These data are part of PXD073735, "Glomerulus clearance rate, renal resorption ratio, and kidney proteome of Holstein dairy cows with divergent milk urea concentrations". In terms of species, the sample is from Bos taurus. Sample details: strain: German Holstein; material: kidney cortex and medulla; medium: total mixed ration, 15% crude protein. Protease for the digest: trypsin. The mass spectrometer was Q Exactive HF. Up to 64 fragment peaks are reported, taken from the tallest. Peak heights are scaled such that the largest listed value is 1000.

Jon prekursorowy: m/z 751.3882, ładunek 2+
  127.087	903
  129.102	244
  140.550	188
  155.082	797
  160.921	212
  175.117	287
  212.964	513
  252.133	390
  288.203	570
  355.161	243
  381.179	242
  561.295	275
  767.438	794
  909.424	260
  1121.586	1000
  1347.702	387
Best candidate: GPPEPQEPPAVDLR
Match confidence: very likely, 90%
PTMs: none | Chemical formula: C66H104N18O22 | Monoisotopic mass: 1500.7573 Da | Precursor error: +3.1 ppm | Explained intensity: 81% | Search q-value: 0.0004 | Organism: Bos taurus | Precursor neutral mass: 1500.762 Da
Peaks accounted for:
  127.087	903 = a2+
  129.102	244 = unassigned
  140.550	188 = unassigned
  155.082	797 = b2+
  160.921	212 = unassigned
  175.117	287 = y1+
  212.964	513 = unassigned
  252.133	390 = b3+
  288.203	570 = y2+
  355.161	243 = int EPQ
  381.179	242 = b4+
  561.295	275 = y10++
  767.438	794 = y7+
  909.424	260 = unassigned
  1121.586	1000 = y10+
  1347.702	387 = y12+